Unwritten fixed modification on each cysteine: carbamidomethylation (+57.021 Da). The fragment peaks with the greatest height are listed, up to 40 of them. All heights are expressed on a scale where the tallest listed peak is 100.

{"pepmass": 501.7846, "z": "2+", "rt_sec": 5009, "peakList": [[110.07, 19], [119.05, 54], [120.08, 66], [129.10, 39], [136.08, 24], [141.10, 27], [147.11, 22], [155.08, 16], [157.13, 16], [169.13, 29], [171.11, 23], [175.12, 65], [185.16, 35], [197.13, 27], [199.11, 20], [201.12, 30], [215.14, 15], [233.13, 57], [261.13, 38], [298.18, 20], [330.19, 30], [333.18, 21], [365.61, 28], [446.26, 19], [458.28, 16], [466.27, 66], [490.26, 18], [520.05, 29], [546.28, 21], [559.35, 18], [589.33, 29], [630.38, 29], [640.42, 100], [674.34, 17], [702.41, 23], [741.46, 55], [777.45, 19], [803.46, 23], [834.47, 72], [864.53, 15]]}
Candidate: APGFALLGEK, probability 0.99
Mods: none; Calculated monoisotopic mass: 1001.5546 Da; Share of listed intensity explained: 31%; Backbone bonds with an ion: 8 of 9; Protein's organism: Mycobacterium tuberculosis
Assigned peaks: [(147.11, "y1"), (333.18, "y3"), (446.26, "y4"), (559.35, "y5"), (630.38, "y6"), (777.45, "y7"), (834.47, "y8"), (466.27, "y9(2+)"), (129.10, "y1-18"), (141.10, "a2"), (120.08, "Imm-F")]

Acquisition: Source organism: Mycobacterium tuberculosis H37Rv. The digestion used trypsin. Recorded on Orbitrap Eclipse.